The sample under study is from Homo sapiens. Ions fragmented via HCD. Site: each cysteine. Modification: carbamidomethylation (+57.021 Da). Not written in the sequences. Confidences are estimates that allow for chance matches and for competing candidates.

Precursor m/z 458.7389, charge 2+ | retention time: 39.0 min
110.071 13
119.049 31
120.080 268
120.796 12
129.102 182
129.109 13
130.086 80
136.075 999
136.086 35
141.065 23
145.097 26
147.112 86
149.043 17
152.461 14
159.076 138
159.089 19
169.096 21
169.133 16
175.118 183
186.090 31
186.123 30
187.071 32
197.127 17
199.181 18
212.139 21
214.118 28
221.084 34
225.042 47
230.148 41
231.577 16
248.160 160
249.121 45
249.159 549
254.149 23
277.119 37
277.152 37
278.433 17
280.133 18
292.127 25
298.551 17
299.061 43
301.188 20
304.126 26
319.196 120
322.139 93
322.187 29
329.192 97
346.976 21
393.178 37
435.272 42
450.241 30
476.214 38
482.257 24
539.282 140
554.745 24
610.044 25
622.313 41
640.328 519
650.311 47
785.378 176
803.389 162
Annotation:
129.102,y1-H2O
130.086,y1-NH3
136.075,Y immonium
141.065,int. TG-H2O
147.112,y1
159.076,int. TG
230.148,y2-H2O
248.160,y2
249.159,a2
277.152,b2
292.127,int. GYA
301.188,y3-H2O
304.126,int. YTG-H2O
319.196,y3
322.139,int. YTG
393.178,int. TGYA
482.257,y4
539.282,y5
622.313,y6-H2O
640.328,y6
785.378,y7-H2O
803.389,y7
Proposed sequence: IYTGYATK 0.99
Modified residues: none | Formula: C43H65N9O13 | Monoisotopic mass: 915.4702 Da | Mass error: -7.6 ppm | Source protein: Fibronectin type 3 and ankyrin repeat domains protein 1 (FANK1, Q8TC84) | Location: 62-69 | Organism: Homo sapiens | Stretches of unproven order: none